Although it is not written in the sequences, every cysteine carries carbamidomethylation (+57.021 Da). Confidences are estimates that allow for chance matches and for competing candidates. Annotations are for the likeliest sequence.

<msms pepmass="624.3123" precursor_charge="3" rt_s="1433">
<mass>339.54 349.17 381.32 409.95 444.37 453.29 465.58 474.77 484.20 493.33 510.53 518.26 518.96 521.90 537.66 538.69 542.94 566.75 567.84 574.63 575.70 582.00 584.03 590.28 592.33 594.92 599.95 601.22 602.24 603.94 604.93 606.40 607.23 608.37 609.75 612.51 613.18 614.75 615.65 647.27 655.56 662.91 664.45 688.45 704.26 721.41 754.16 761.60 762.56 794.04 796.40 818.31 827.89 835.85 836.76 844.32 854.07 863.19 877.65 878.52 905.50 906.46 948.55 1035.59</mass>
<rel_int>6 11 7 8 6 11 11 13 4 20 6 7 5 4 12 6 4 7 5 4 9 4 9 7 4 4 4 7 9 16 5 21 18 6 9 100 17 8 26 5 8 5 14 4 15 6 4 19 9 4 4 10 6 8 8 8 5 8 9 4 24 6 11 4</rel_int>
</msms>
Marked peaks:
349.17	y3 +SDK
590.28	y5 +LQ
647.27	y6 +G
704.26	y7 +G
818.31	y9 +GG
905.50	y10 +S
453.29	y10²⁺
664.45	y14²⁺
835.85	y17²⁺ +TEI
612.51	b13²⁺
863.19	b18²⁺
948.55	b9-H2O
474.77	b9-H2O²⁺
603.94	b13-H2O²⁺
761.60	y8 or b16²⁺
906.46	y10 isotope
Peptide candidates:
  EATEITHIASGGGGLQSDK	0.99
Modifications: none | Elemental formula: C77H127N23O31 | Calculated mass: 1869.9068 Da | Error: +4.4 ppm | Share of listed intensity explained: 43% | Species: Trypanosoma brucei | Neutral mass: 1869.915 Da | Order not fixed by the main ion series: E1-A2, T3-I5, T6-A9, L15-Q16, S17-D18

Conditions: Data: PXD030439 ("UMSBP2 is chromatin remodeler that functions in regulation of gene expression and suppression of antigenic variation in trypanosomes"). Origin (species): Trypanosoma brucei. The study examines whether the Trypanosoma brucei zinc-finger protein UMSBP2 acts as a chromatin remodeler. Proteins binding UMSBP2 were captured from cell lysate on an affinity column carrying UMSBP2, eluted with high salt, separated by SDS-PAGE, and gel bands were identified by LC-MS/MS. Experimental condition: material: cell lysate; treatment: affinity pull-down with TbUMSBP2 bait; extract: high-salt eluate, SDS-PAGE gel band, tryptic digest. enzyme=trypsin. Which instrument and fragmentation? LTQ Orbitrap and CID. Low-resolution MS/MS; allow 0.5 m/z on fragment masses.